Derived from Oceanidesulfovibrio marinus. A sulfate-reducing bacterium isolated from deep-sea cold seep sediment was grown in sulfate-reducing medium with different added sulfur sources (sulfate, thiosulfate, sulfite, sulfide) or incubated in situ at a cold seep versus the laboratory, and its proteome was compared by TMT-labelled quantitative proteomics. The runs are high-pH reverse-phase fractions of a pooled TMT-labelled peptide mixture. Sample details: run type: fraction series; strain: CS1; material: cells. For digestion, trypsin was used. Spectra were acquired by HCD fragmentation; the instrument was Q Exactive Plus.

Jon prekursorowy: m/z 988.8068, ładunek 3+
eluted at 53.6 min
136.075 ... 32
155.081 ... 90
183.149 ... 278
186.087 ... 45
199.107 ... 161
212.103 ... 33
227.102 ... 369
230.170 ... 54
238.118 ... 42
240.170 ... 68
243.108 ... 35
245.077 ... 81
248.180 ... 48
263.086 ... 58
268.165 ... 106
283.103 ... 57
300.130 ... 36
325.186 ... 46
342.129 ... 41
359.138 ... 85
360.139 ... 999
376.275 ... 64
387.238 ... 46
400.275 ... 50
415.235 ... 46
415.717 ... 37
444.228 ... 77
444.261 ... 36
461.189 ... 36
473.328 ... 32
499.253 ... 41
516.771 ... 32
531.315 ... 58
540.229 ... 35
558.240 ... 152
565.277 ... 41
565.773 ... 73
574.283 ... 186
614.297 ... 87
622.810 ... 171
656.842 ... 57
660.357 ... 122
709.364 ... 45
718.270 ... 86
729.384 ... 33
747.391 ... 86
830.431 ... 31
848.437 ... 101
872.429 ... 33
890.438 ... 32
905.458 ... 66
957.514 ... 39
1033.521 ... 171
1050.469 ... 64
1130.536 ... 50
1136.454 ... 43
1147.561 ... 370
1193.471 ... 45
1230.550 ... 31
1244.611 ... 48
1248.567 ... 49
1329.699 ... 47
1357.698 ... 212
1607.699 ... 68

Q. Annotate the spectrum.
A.
136.075 → imm(Y)
155.081 → internal-PG
186.087 → internal-GQ
199.107 → internal-PT
212.103 → internal-NP
227.102 → internal-PE
230.170 → tag ion
243.108 → internal-QN
245.077 → y2-18
263.086 → y2
268.165 → internal-IPG
300.130 → internal-GQN
325.186 → internal-NPI
342.129 → y3-18
359.138 → internal-C(+57.02)PT
360.139 → y3
400.275 → b2
415.235 → internal-PGIF
461.189 → y4
531.315 → b3
540.229 → y5-18
558.240 → y5
660.357 → b4
718.270 → y6
729.384 → b5-18
747.391 → b5
830.431 → b6-18
848.437 → b6
905.458 → b7
1033.521 → b8
1130.536 → b9-17
1136.454 → y10
1147.561 → b9
1193.471 → y11
1244.611 → b10
1329.699 → a11
1357.698 → b11
1607.699 → y15

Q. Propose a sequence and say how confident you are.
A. (+229.16)-AVMESTGQNPIPGIFGPGTYC(+57.02)PTPED - 99%